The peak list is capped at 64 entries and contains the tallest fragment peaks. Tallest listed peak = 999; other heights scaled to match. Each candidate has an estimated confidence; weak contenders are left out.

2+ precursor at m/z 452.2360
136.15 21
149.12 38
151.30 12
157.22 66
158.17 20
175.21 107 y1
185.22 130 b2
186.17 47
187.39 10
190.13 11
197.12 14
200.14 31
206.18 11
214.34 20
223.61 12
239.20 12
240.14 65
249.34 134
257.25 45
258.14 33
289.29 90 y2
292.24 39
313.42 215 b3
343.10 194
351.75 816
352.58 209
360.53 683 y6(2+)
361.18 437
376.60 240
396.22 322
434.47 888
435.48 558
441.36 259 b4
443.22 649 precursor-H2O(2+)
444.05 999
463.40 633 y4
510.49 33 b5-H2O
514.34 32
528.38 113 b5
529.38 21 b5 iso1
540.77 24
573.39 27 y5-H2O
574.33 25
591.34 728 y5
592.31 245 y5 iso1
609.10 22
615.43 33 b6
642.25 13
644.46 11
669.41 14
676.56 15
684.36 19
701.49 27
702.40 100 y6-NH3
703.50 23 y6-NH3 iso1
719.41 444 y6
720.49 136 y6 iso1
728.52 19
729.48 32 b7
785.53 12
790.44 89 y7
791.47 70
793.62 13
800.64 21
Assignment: LAQQSSNR
Match confidence: 0.99
PTMs: none; Mass error: +0.5 ppm; Cleavages seen: 7 of 7; Protein: Sll1306 protein (sll1306, P73597); Residues: 30-37; Taxon: Synechocystis sp.; Residues whose order the peaks leave open: none

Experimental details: The sample material stems from Synechocystis sp. PCC 6803. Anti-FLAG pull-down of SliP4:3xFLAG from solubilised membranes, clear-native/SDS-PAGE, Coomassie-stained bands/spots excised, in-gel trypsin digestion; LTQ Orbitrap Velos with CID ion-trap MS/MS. The proteins were cleaved with trypsin. Which instrument? LTQ Orbitrap Velos. The fragment scans are low resolution (about ±0.5 m/z).